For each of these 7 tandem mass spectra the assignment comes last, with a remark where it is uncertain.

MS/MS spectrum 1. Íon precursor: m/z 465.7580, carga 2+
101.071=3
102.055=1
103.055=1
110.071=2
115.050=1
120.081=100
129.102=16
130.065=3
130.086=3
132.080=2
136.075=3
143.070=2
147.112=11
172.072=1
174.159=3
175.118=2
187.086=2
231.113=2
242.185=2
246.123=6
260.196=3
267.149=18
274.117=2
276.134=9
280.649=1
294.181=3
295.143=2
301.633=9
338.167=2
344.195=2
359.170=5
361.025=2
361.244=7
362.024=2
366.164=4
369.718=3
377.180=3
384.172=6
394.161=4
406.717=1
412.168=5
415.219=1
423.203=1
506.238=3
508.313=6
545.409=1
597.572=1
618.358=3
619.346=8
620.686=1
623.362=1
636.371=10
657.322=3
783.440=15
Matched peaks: imm(F) (120.081); a2 (267.149); y1-H2O (129.102); y6 (783.440); y1 (147.112); y5 (636.371); int. FQ (276.134); y5-NH3 (619.346); y3 (361.244); y4 (508.313); int. QFT-H2O (359.170); imm(Q) (101.071); int. QFT (377.180); y1-NH3 (130.086); y5-H2O (618.358); y2 (260.196); b2 (295.143); y2-H2O (242.185); b3 (423.203)
Candidates, best first:
1. FFQFTIK (99%)
Calculated monoisotopic mass: 929.5011 Da
Precursor mass error: +0.4 ppm
Backbone bonds with an ion: 6 of 6
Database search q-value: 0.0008
Measured neutral mass: 929.501 Da
Residues whose order the peaks leave open: none

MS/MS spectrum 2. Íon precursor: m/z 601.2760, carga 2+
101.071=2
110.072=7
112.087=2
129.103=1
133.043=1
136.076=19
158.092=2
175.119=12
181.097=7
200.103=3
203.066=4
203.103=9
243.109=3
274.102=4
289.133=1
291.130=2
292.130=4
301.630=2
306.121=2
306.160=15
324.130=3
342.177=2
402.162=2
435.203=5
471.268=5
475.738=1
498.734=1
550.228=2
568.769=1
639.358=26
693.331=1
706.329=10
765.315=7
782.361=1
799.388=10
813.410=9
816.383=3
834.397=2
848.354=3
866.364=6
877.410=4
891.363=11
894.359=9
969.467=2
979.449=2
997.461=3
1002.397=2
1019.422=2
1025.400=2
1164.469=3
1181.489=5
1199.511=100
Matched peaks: y6 (639.358); y1 (175.119); y7 (799.388); y4 (471.268); b3 (274.102); b2 (203.066); imm(R-NH3) (112.087); b4 (402.162); y1-NH3 (158.092); imm(Q) (101.071); imm(C(cam)) (133.043); y7-NH3 (782.361)
Candidates, best first:
1. SDAQC[Carbamidomethyl]PAPAQR via the M+1 peak (99%)
Calculated monoisotopic mass: 1199.5353 Da
Backbone bonds with an ion: 6 of 10
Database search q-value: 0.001
Protein: Complement C3 (c3.L, A0A1L8H349)
Location: 651-661
Measured neutral mass: 1200.537 Da (M+1 peak)
Residues whose order the peaks leave open: S1-D2, P6-A7, P8-Q10

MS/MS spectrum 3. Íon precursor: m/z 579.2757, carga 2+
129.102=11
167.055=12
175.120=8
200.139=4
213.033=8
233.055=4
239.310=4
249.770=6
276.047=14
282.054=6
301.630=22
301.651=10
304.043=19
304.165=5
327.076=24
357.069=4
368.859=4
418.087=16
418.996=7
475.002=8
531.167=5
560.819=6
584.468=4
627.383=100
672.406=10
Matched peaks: y5 (627.383); b2 (304.043); b3 (418.087); a2 (276.047); y1 (175.120); b4 (531.167); y2 (304.165)
Candidates, best first:
1. C[Pyro-carbamidomethyl]C[Carbamidomethyl]NLPLLER (45%)
2. C[Pyro-carbamidomethyl]C[Carbamidomethyl]NIPLLER (45%)
These differ only by I and L, which have the same mass.
Measured neutral mass: 1156.537 Da

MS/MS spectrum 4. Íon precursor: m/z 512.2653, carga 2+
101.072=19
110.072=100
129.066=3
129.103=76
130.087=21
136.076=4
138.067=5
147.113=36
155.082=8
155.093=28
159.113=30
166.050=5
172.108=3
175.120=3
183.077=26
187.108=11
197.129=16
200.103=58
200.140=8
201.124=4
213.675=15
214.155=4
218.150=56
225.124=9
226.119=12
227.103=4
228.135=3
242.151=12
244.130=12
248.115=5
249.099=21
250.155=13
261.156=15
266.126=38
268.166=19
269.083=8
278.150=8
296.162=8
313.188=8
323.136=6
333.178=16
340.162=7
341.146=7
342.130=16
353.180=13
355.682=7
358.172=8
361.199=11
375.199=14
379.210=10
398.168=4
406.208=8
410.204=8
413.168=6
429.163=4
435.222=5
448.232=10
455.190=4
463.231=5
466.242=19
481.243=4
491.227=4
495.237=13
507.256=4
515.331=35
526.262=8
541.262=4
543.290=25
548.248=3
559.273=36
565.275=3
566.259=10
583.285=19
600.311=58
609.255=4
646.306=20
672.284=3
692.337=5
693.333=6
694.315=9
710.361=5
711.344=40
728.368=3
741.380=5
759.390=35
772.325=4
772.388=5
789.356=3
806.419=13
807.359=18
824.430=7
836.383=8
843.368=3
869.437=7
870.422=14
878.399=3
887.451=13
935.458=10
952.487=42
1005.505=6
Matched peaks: y1-H2O (129.103); y6 (600.311); b2 (200.103); y9 (952.487); y7 (711.344); y1 (147.113); b2-NH3 (183.077); y5 (543.290); y1-NH3 (130.087); imm(Q) (101.072); y6-NH3 (583.285); y2 (261.156); y3 (375.199); int. QIQ[Ammonia-loss] (353.180); y2-NH3 (244.130); int. GPA (226.119); y9-NH3 (935.458); y7-NH3 (694.315); b3 (313.188); y5-NH3 (526.262); b4-H2O (406.208); int. QIQ[Ammonia-loss]G (410.204); b3-NH3 (296.162); y3-NH3 (358.172); int. GPAN (340.162); y8 (824.430); b5-H2O (463.231); b5 (481.243); a2 (172.108)
Candidates, best first:
1. AQIQ[Ammonia-loss]GPANNK (60%)
2. AQIQGPANN[Ammonia-loss]K (5%)
Localization is not certain.
Measured neutral mass: 1022.516 Da

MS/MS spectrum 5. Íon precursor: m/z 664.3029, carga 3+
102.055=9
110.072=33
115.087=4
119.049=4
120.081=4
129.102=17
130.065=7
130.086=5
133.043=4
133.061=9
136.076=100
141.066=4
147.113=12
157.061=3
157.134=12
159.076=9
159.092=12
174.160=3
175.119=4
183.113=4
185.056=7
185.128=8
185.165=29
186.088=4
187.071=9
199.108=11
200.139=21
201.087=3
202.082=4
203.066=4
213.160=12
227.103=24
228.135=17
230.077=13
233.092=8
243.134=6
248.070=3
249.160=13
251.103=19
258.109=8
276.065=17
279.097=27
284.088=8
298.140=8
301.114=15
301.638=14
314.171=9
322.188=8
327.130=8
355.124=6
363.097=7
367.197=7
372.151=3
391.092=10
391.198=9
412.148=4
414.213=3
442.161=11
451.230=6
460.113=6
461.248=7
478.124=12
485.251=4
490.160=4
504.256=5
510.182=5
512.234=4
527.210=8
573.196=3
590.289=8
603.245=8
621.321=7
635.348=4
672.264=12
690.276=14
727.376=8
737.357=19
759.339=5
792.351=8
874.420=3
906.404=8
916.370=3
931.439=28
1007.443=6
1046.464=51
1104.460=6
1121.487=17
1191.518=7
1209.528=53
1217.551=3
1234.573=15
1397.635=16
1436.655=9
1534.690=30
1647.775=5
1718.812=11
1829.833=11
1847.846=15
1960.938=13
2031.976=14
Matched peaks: imm(Y) (136.076); y10 (1209.528); y9 (1046.464); imm(H) (110.072); y8 (931.439); b2 (279.097); a2 (251.103); y6 (737.357); b3 (442.161); int. YLN (391.198); y12 (1436.655); imm(E) (102.055); y5 (590.289); y10-H2O (1191.518); y4 (461.248); y1 (175.119); imm(F) (120.081); y7 (874.420)
Candidates, best first:
1. YDYLNIYN[Deamidated]GHFETGQR (99%)
Calculated monoisotopic mass: 1989.8857 Da
Precursor mass error: +0.6 ppm
Backbone bonds with an ion: 11 of 15
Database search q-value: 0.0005
Measured neutral mass: 1989.887 Da
Residues whose order the peaks leave open: Y1-D2, N5-I6, T13-Q15

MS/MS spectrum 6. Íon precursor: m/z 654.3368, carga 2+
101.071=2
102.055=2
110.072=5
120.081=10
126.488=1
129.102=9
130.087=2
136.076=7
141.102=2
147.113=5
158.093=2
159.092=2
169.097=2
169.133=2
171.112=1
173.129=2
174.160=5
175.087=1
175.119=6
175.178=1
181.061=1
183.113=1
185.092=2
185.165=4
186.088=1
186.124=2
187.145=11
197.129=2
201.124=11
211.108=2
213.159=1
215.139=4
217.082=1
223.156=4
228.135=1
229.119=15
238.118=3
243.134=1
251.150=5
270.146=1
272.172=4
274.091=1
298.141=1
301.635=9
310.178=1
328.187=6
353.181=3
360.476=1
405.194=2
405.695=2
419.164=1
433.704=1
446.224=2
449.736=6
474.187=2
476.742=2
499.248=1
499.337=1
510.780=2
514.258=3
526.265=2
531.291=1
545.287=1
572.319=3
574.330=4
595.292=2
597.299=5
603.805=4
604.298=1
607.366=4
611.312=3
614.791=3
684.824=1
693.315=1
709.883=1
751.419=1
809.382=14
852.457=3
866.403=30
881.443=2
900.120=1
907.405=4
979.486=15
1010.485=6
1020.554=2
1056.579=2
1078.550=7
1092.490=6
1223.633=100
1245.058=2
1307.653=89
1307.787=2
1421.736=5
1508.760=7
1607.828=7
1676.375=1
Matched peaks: y8 (866.403); y9 (979.486); b2 (229.119); y7 (809.382); a2 (201.124); y10 (1078.550); imm(Y) (136.076); b3 (328.187); y1 (175.119); y5 (597.299); y4 (526.265); y7 2+ iso1 (405.695); a1 (102.055); y1-NH3 (158.093); y7 2+ (405.194); b2-H2O (211.108); y8 2+ (433.704); b3-H2O (310.178)
Candidates, best first:
1. EVVLGPDATSYR via the M+1 peak (99%)
Calculated monoisotopic mass: 1305.6565 Da
Backbone bonds with an ion: 7 of 11
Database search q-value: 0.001
Protein: Tenascin isoform X1 (tnc.L, A0A1L8F6G5)
Location: 1559-1570
Measured neutral mass: 1306.659 Da (M+1 peak)
Residues whose order the peaks leave open: E1-V2, P6-D7, T9-Y11

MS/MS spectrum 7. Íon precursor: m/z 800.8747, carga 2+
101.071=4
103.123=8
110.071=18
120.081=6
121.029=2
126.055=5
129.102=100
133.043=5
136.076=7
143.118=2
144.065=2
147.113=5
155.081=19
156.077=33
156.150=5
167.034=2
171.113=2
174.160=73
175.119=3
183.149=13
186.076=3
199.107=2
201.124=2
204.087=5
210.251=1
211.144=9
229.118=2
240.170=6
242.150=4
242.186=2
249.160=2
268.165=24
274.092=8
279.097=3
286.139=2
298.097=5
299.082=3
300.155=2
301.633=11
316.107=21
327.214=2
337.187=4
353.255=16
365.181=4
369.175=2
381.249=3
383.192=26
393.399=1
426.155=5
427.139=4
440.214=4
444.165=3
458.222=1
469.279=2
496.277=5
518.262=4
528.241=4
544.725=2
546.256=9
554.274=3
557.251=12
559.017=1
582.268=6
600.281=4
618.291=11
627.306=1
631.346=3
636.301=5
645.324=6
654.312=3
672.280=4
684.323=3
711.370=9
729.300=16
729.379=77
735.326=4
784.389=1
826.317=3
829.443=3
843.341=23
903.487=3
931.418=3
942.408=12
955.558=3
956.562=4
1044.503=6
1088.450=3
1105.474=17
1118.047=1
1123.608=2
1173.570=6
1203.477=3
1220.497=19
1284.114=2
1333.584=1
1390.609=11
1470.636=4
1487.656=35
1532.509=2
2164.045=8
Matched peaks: y13 (1487.656); y1 (156.077); int. PGID (383.192); b3 (268.165); y7 (843.341); y2 (316.107); y10 (1220.497); imm(H) (110.071); y9 (1105.474); a4 (353.255); y6 (729.300); a2 (183.149); y4 (557.251); y8 (942.408); y12 (1390.609); int. PGIDY (546.256); b2 (211.144); imm(Y) (136.076); int. PGIDYV (645.324); a3 (240.170); b10 (1044.503); y2-H2O (298.097); imm(C(cam)) (133.043); b5 (496.277); y3-H2O (426.155); y5 (672.280); imm(Q) (101.071); y13-H2O 2+ (735.326); y3-NH3 (427.139); y13-NH3 (1470.636); y7-NH3 (826.317); y3 (444.165); y10-NH3 (1203.477); b4 (381.249); y9-NH3 (1088.450); int. GID (286.139); y9-NH3 2+ (544.725); y11 (1333.584)
Candidates, best first:
1. LPGIDYVNGDLQC[Carbamidomethyl]H (99%)
Calculated monoisotopic mass: 1599.7351 Da
Precursor mass error: -0.2 ppm
Backbone bonds with an ion: 13 of 13
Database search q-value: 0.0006
Measured neutral mass: 1599.735 Da
Residues whose order the peaks leave open: none

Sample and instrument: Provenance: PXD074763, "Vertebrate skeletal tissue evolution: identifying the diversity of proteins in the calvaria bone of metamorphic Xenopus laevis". The sample analysed here came from Xenopus laevis. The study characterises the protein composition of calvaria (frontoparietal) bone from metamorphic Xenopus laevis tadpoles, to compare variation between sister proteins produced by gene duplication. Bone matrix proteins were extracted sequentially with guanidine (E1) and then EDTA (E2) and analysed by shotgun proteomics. The proteins underwent trypsin digestion. The data come from Q Exactive HF-X. Peaks come from MaxQuant's processed lists, in which most multiply charged fragments are given as 1+.